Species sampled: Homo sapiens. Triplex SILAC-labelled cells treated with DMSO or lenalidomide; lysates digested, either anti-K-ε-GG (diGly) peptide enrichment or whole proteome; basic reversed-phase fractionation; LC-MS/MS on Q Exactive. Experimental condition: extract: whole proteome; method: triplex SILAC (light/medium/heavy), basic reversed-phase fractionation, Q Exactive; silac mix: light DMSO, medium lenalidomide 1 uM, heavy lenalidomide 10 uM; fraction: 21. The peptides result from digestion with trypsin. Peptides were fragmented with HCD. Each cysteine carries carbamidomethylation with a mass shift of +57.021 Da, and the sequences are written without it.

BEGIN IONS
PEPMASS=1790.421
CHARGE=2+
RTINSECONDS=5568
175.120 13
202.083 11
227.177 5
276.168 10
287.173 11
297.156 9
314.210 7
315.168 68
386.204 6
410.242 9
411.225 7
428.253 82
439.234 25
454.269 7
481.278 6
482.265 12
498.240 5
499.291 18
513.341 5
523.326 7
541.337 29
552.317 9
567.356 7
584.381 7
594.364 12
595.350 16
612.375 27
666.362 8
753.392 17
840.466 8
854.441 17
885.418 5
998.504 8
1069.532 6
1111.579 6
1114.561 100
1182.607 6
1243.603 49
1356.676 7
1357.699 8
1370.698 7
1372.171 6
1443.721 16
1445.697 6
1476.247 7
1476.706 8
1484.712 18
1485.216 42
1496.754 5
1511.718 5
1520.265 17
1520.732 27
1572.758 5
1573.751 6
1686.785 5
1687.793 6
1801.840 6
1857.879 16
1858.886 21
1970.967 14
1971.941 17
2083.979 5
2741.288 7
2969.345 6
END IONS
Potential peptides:
  NSLLIAPMPTASTAQILGNNESIEPYTSNIYTR | 0.99
Modifications: none | Molecular formula: C156H251N41O53S | Share of listed intensity explained: 80% | Protein match: Ribonucleoside-diphosphate reductase large subunit (RRM1, P23921) | Species: Homo sapiens
Peak annotations:
175.120 y1
276.168 y2
439.234 y3
552.317 y4
666.362 y5
753.392 y6
854.441 y7
1114.561 y9
1243.603 y10
1356.676 y11
1443.721 y12
1572.758 y13
1686.785 y14
1857.879 y16
1970.967 y17
1370.698 y25++
1484.712 y27++
1520.265 y28++
202.083 b2
315.168 b3
428.253 b4
541.337 b5
612.375 b6
840.466 b8
1511.718 y28-NH3++
297.156 b3-H2O
410.242 b4-H2O
411.225 b4-NH3
523.326 b5-H2O
594.364 b6-H2O
595.350 b6-NH3
287.173 a3
513.341 a5
584.381 a6
227.177 internal LL
314.210 internal SLL
498.240 internal PMPTA
1485.216 y27++ 13C
1573.751 y13 13C
1687.793 y14 13C
1858.886 y16 13C